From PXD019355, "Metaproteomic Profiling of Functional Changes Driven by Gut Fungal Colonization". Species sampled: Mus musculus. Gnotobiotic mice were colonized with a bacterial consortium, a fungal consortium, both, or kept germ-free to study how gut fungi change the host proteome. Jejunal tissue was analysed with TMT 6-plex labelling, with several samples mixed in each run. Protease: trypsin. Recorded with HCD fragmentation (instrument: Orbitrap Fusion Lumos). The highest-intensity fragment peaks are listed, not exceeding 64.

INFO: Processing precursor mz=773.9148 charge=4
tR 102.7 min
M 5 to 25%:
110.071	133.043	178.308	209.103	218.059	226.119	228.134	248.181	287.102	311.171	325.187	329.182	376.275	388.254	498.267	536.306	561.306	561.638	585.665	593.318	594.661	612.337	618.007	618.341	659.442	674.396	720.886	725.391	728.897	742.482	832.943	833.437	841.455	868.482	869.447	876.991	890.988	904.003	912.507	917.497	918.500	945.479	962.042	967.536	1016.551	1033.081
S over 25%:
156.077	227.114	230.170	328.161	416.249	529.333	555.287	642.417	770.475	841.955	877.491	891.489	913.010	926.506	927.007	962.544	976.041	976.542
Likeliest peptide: [TMT6plex]-WLLQHTEYRPQVAVIC[Carbamidomethyl]GSGLGGLTAH
Est. probability: 99%
Monoisotopic mass: 3091.6228 Da
Error: +2.3 ppm
Intensity explained: 67%
Cleavages seen: 16 of 25
Observed mass: 3091.630 Da
Fragment matches: 110.071 immonium H | 133.043 immonium C(cam) | 156.077 y(1) | 209.103 y(2)-H2O | 218.059 internal C[Carbamidomethyl]G | 226.119 internal PQ | 227.114 y(2) | 228.134 internal QV | 230.170 tag ion | 325.187 internal PQV | 328.161 y(3) | 329.182 internal GGLT | 388.254 a(1) | 416.249 b(1) | 498.267 y(5) | 529.333 b(2) | 555.287 y(6) | 561.306 b(11)^3 | 561.638 b(11)^3 isotope | 618.007 b(13)^3 | 618.341 b(13)^3 isotope | 642.417 b(3) | 725.391 y(8) | 728.897 b(9)^2 | 742.482 a(4) | 770.475 b(4) | 832.943 b(11)-NH3^2 | 841.455 b(11)^2 | 841.955 b(11)^2 isotope | 869.447 y(10) | 890.988 b(12)^2 | 891.489 b(12)^2 isotope | 917.497 b(13)-H2O^2 | 926.506 b(13)^2 | 967.536 b(14)-NH3^2 | 976.041 b(14)^2 | 976.542 b(14)^2 isotope